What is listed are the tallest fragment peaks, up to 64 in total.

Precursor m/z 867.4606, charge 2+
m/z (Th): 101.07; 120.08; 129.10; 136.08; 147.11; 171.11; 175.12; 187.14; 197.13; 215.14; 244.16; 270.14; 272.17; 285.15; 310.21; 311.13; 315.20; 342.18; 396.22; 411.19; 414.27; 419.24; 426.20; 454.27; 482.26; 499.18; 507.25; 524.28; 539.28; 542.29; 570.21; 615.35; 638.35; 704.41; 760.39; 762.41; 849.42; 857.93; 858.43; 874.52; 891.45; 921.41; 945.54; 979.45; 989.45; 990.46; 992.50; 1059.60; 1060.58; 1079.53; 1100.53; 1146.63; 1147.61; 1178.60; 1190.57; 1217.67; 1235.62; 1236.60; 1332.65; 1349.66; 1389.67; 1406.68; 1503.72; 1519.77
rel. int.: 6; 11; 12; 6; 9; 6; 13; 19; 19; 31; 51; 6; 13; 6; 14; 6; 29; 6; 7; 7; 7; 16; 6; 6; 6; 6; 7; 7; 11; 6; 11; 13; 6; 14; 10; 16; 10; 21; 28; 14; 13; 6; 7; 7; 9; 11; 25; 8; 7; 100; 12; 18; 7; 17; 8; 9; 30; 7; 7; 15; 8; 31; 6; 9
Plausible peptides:
  ITLGNGVSTEFSNVAPK (99%)
Modifications: none | Matched intensity: 61% | Protein: Expansin (AXG93_3242s1440, A0A176WIU0) | Taxon: Marchantia polymorpha | Order not shown by the fragments: I1-T2, S12-N13
Fragment assignments:
1079.53,y10+
244.16,y2+
1406.68,y14+
215.14,b2+
1235.62,y12+
315.20,y3+
992.50,y9+
187.14,a2+
197.13,b2-H2O+
1178.60,y11+
762.41,y7+
1349.66,y13+
310.21,b3-H2O+
891.45,y8+
615.35,y6+
129.10,y1-H2O+
120.08,imm. F
539.28,b6-NH3+
760.39,y15++
1519.77,y15+
147.11,y1+
1389.67,y14-NH3+
1332.65,y13-NH3+
414.27,y4+
638.35,b7-NH3+
482.26,b5-NH3+
285.15,internal-LGN
342.18,internal-LGNG
171.11,internal-LG

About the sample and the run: Organism(s): Marchantia polymorpha. For digestion, trypsin was used. Which instrument and fragmentation? Q Exactive Plus and HCD.